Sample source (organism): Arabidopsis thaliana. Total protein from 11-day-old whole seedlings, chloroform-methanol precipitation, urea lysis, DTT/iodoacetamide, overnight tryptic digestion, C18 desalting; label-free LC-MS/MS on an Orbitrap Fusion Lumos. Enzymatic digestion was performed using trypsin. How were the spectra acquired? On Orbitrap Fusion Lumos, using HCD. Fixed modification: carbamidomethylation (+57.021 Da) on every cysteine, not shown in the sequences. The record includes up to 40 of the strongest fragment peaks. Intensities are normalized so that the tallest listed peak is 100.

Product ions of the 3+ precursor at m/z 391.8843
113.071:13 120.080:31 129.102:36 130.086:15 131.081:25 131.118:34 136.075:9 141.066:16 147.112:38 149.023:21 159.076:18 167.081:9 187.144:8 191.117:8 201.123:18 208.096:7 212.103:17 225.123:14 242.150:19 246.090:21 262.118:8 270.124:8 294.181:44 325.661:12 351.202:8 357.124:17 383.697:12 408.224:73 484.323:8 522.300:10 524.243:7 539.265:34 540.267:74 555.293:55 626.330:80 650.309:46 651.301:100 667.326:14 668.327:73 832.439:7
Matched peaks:
  147.112 y1 +K
  832.439 y7
  129.102 y1-H2O
  130.086 y1-NH3
  201.123 a2
Potential peptides:
1) LDLADKELEK (60%)
2) none of these (40%)
Observed mass: 1172.631 Da
Likely also present: GTAFGGFK, 2+, precursor 392.70. Ions: b2 159.076, y2 294.181, y3 351.202, y4 408.224, y5 555.293, y6 626.330